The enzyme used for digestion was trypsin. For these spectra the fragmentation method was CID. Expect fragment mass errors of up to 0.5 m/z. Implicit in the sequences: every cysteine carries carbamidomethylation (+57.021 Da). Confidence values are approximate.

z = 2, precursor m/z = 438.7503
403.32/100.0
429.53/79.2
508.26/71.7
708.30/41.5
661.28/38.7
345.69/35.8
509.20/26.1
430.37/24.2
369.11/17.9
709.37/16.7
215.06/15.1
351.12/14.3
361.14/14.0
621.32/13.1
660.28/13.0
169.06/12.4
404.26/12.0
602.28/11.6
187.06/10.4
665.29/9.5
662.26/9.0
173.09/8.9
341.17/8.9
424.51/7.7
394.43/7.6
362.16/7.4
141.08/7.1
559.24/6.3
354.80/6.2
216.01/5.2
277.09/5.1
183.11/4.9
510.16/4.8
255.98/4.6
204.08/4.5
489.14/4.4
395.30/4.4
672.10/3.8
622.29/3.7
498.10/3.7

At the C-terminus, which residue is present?
Arginine, R.

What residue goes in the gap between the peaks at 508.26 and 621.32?
That is a gap of 113.06, so it matches leucine or isoleucine (L/I) (residue mass 113.08).

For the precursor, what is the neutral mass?
875.486 Da, calculated as (m/z − 1.00728) × 2.

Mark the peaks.
361.14 = y3 +SVR | 508.26 = y4 +F | 621.32 = y5 +I | 708.30 = y6 +S | 354.80 = y6++ | 403.32 = y7++ +P | 169.06 = b2 +AP | 255.98 = b3 +S | 369.11 = b4 +I | 345.69 = y6-H2O++ | 351.12 = b4-H2O | 141.08 = a2 | 341.17 = a4 | 429.53 = parent-H2O++ | 509.20 = y4 M+1 | 622.29 = y5 M+1 | 709.37 = y6 M+1

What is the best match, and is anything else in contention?
APSIFSVR
Reliability: 99%